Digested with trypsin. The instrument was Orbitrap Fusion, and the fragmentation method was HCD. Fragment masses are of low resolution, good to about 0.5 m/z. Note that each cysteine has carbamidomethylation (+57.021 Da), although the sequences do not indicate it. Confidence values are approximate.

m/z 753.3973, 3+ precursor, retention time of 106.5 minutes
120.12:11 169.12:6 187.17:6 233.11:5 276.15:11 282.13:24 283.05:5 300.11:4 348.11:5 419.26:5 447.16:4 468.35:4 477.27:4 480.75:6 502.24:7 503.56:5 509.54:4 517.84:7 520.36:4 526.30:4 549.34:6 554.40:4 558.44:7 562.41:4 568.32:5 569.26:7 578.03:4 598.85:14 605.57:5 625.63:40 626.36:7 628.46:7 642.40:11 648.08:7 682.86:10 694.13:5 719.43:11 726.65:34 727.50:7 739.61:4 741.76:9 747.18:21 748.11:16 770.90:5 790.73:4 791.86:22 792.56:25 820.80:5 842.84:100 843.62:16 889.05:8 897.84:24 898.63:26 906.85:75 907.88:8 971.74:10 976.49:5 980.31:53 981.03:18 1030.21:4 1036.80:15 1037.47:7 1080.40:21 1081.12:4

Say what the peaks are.
Imm-F 120.12, b2-H2O+ 169.12, b2+ 187.17, b3-H2O+ 282.13, b3+ 300.11, b4+ 447.16, y4+ 558.44, y15-H2O+++ 598.85, y10++ 625.63, b11++ 628.46, y11++ 682.86, y12++ 726.65, y13++ 791.86, y14++ 842.84, y15++ 906.85, y16++ 980.31, y17++ 1036.80, y18++ 1080.40

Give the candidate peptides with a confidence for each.
VSLFQTMSDVFFANLNLRR (confidence 0.99)